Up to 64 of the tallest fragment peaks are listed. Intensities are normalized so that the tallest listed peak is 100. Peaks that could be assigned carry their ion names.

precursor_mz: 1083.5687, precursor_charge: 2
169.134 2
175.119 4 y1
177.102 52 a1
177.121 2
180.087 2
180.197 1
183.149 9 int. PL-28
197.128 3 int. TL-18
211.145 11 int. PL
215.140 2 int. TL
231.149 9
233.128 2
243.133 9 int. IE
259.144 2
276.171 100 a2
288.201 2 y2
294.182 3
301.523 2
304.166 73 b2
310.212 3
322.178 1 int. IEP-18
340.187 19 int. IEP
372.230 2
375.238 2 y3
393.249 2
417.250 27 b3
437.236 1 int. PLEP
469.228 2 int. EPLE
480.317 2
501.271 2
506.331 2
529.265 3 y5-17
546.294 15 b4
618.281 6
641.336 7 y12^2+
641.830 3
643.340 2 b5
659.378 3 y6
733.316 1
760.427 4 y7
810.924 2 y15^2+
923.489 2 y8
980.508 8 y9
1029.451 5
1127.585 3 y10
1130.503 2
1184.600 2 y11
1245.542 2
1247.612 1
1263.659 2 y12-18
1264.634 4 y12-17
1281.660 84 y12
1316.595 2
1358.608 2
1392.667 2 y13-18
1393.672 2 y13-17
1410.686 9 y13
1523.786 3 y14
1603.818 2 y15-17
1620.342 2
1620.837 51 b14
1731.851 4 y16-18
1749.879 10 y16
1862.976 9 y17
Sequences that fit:
  [Carbamidomethyl]-FVIEPLEPGFGYTLGNSLR: 75%

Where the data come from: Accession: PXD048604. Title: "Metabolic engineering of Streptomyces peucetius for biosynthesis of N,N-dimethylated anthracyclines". The sample was taken from Streptomyces peucetius subsp. caesius. The peptides come from proteins digested with trypsin. Instrument used: Q Exactive HF. Fragmentation used: HCD.